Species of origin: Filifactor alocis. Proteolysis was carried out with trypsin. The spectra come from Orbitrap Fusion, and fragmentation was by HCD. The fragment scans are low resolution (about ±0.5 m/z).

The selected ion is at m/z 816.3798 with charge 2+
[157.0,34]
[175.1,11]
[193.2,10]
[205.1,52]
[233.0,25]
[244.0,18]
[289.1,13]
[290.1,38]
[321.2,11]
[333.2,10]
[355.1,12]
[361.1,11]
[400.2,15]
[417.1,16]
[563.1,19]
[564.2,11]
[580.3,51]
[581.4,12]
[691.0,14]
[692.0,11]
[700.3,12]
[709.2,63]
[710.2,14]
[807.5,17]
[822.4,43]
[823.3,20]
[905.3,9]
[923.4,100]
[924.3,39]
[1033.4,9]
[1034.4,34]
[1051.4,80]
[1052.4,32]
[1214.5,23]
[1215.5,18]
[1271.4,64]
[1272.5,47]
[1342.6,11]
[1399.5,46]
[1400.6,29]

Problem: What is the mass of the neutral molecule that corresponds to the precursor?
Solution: The value is 1630.745 Da, the product of (m/z − 1.00728) and 2.

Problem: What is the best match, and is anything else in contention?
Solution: TMGAGYQTLEYQNR
P(correct): 0.99
Alternative assignments: none

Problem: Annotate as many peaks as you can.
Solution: 157.0 -> y1-H2O, 175.1 -> y1, 205.1 -> a2, 233.0 -> b2, 289.1 -> y2, 290.1 -> b3, 333.2 -> a4, 361.1 -> b4, 400.2 -> y3-NH3 or b5-H2O, 417.1 -> y3, 563.1 -> b6-H2O, 580.3 -> y4, 581.4 -> y4 iso1, 700.3 -> y12 2+, 709.2 -> y5 or b7, 807.5 -> precursor-H2O 2+, 822.4 -> y6, 823.3 -> y6 iso1, 905.3 -> b9-H2O or y7-H2O, 923.4 -> y7, 924.3 -> y7 iso1, 1033.4 -> y8-H2O, 1034.4 -> y8-NH3 or b10-H2O, 1051.4 -> y8, 1214.5 -> y9, 1271.4 -> y10, 1272.5 -> y10 iso1, 1342.6 -> y11, 1399.5 -> y12, 1400.6 -> y12 iso1

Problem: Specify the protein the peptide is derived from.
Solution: Copper amine oxidase domain protein (HMPREF0389_01545, D6GTV6), residues 45 to 58.

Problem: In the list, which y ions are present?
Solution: y1, y2, y3, y4, y6, y7, y8, y9, y10, y11 and y12.

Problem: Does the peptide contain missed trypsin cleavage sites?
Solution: Missed sites: 0.

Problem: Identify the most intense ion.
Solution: m/z 923.4 corresponds to y7, i.e. the last 7 residues (TLEYQNR), charge 1+.